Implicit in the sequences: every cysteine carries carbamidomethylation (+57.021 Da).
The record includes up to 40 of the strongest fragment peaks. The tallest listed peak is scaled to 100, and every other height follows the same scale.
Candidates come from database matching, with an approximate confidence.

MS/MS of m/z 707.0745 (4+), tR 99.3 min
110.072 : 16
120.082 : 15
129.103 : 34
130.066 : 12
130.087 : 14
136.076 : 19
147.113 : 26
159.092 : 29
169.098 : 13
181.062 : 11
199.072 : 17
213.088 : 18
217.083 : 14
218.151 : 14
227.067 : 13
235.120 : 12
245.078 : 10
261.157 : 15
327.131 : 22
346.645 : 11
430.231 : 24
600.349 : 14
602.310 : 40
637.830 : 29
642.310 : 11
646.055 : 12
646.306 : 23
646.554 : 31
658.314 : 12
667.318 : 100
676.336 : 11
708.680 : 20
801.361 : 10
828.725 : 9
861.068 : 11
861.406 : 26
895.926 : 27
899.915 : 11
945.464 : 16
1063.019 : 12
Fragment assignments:
imm. H 110.072
y1-18 129.103
y1-17 130.087
y1 147.113
imm. W 159.092
a2 217.083
b2-18 227.067
b2 245.078
y3 261.157
internal-PDN 327.131
y14(2+) 602.310
y15(2+) 637.830
y27(4+) 646.055
y27(4+) M+1 646.306
y27(4+) M+2 646.554
y22(3+) 676.336
y23(3+) 708.680
y26(3+) 828.725
y27(3+) 861.068
y27(3+) M+1 861.406
y20(2+) 895.926
y21(2+) 945.464
Sequence: EDPDNMPHVGGN[Deamidated]TWAGGTGGRDTAGLGGK (strong, 90%)
Modifications: deamidation on N12
Calculated monoisotopic mass: 2824.2471 Da
Protein match: von Willebrand factor A domain-containing protein 8 (VWA8, A3KMH1)

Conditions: Species sampled: Homo sapiens. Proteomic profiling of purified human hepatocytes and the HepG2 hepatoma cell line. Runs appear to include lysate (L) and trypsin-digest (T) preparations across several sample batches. Experimental condition: method: Q Exactive, LC-MS/MS. Protein cleavage by trypsin. Which fragmentation method? HCD.